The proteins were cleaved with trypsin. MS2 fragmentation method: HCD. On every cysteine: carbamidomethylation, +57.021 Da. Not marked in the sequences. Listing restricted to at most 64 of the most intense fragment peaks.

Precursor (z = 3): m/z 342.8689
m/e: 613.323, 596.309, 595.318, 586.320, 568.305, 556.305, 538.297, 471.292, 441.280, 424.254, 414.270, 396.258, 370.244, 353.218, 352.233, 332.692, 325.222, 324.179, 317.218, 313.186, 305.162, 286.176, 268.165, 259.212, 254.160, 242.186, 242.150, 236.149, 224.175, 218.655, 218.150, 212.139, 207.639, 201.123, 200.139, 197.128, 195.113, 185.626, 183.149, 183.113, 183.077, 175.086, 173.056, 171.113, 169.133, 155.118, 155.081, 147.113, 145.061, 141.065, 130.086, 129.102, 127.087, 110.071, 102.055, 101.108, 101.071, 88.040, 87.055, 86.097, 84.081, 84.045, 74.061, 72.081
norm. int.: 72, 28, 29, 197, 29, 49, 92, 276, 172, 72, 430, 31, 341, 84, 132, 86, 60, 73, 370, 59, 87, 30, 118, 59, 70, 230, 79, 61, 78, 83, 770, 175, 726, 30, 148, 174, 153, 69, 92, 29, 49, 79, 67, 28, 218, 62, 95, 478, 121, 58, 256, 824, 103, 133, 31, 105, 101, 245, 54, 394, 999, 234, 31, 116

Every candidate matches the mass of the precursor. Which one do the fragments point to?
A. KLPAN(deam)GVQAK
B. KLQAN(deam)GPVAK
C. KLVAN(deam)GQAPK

Answer: B (KLQAN(deam)GPVAK).

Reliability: near certain, 99%
Assigned peaks: 72.08 (immonium V); 74.06 (y(1)^2); 84.05 (immonium Q-NH3); 84.08 (immonium K-NH3); 86.10 (immonium L/I); 101.07 (immonium Q); 101.11 (a(1)); 127.09 (internal GP-CO); 129.10 (y(1)-H2O); 130.09 (y(1)-NH3); 145.06 (internal N(deam)G-CO); 147.11 (y(1)); 155.08 (internal GP); 169.13 (internal PV-CO); 171.11 (internal VA); 173.06 (internal N(deam)G); 185.63 (b(3)^2); 197.13 (internal PV); 200.14 (y(2)-H2O); 201.12 (y(2)-NH3); 207.64 (y(4)^2); 212.14 (b(4)-H2O^2); 218.15 (y(2)); 224.18 (b(2)-H2O); 236.15 (y(5)^2); 242.15 (internal LQ); 242.19 (b(2)); 268.17 (internal PVA); 313.19 (internal LQA); 317.22 (y(3)); 352.23 (b(3)-H2O); 353.22 (b(3)-NH3); 370.24 (b(3)); 396.26 (y(4)-H2O); 414.27 (y(4)); 424.25 (b(4)-NH3); 441.28 (b(4)); 471.29 (y(5)); 538.30 (b(5)-H2O); 556.31 (b(5)); 586.32 (y(6)); 595.32 (b(6)-H2O); 613.32 (b(6))